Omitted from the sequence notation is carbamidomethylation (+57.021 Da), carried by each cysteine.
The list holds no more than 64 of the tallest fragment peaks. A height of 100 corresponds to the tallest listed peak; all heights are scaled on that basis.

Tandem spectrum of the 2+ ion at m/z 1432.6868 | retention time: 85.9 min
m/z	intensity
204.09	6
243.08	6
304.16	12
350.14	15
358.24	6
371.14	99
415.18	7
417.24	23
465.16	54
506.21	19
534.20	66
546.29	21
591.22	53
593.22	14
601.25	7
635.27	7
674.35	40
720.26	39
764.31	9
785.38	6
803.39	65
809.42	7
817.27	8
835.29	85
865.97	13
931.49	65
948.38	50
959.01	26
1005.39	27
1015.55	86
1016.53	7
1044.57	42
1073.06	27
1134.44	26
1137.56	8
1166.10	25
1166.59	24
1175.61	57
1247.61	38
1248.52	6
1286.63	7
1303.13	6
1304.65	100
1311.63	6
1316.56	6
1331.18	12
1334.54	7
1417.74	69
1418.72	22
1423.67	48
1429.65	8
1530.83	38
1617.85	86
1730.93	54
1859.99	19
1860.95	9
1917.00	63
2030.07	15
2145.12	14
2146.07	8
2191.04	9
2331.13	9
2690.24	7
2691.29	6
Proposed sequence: [Gln->pyro-Glu]-QMQYGEDLGELSLIEMLKEQELER
Reliability: 99%
Competing matches: none in contention
PTMs: cyclisation to pyroglutamate on the N-terminus
Molecular formula: C123H198N30O44S2
Matched intensity: 91%
Bonds covered: 22 of 23
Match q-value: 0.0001
Neutral mass: 2863.359 Da
Order not fixed by the main ion series: Q1-M2
Peak identities:
  304.16 y2
  417.24 y3
  546.29 y4
  674.35 y5
  803.39 y6
  931.49 y7
  1044.57 y8
  1175.61 y9
  1304.65 y10
  1417.74 y11
  1530.83 y12
  1617.85 y13
  809.42 y13(2+)
  1730.93 y14
  865.97 y14(2+)
  1859.99 y15
  1917.00 y16
  959.01 y16(2+)
  2030.07 y17
  1015.55 y17(2+)
  2145.12 y18
  1073.06 y18(2+)
  1137.56 y19(2+)
  1166.10 y20(2+)
  1247.61 y21(2+)
  1311.63 y22(2+)
  243.08 b2
  371.14 b3
  534.20 b4
  591.22 b5
  720.26 b6
  835.29 b7
  948.38 b8
  1005.39 b9
  1134.44 b10
  1334.54 b12
  2191.04 b19
  2690.24 b23
  785.38 y6-18
  1286.63 y10-18
  1303.13 y22-17(2+)
  817.27 b7-18
  1316.56 b12-18
  506.21 a4
  1423.67 parent-18(2+)
  350.14 YGE internal
  415.18 GEDL internal
  465.16 YGED internal

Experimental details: Derived from Psylliodes chrysocephalus. Conditions of this sample: material: whole body, adult females (pool of 4). The proteins were cleaved with trypsin. Spectra were acquired by HCD fragmentation; the instrument was Q Exactive.